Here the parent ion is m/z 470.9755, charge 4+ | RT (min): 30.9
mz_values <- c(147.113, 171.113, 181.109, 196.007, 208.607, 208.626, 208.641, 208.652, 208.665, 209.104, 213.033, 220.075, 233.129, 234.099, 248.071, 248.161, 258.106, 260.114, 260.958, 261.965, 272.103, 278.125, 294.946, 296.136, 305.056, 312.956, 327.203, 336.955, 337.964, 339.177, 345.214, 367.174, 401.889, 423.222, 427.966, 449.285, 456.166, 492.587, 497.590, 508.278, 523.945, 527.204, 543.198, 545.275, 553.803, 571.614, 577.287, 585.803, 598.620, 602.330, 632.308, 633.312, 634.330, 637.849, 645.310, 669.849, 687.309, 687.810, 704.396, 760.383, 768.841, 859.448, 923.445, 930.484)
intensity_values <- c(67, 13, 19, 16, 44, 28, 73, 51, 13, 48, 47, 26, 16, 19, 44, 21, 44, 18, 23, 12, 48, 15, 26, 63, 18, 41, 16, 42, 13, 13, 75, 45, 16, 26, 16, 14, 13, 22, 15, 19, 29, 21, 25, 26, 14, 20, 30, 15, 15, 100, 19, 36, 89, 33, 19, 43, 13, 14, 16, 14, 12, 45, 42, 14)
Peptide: SC(+57.02)GTHAPYM(+15.99)RPVYPTK
How sure: 99%
Other contenders: none in contention
Mods: carbamidomethylation on C2 and oxidation on M9
Intensity explained: 50%
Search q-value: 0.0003
Neutral mass: 1879.873 Da
Order not fixed by the main ion series: G3-T4, Y8-R10, P11-V12
Fragment ions:
m/z 147.113: y1
m/z 220.075: a2
m/z 248.071: b2
m/z 248.161: y2
m/z 272.103: b5(2+)
m/z 278.125: int GTH-18
m/z 296.136: int GTH
m/z 327.203: y3-18
m/z 345.214: y3
m/z 367.174: int GTHA
m/z 423.222: y10(3+)
m/z 456.166: int C(+57.02)GTH
m/z 492.587: y12(3+)
m/z 508.278: y4
m/z 543.198: b5
m/z 545.275: y14(3+)
m/z 553.803: y9-64(2+)
m/z 577.287: y9-17(2+)
m/z 585.803: y9(2+)
m/z 598.620: y15(3+)
m/z 602.330: y10-64(2+)
m/z 634.330: y10(2+)
m/z 637.849: y11-64(2+)
m/z 669.849: y11(2+)
m/z 687.309: b12(2+)
m/z 687.810: b12(2+) isotope
m/z 704.396: y6
m/z 760.383: int PYM(+15.99)RPV
m/z 768.841: b13(2+)

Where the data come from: The specimen is from Mus musculus. Conditions of this sample: material: cerebrospinal fluid. Digestion: trypsin. The mass spectrometer used was Q Exactive HF, with HCD as the fragmentation method.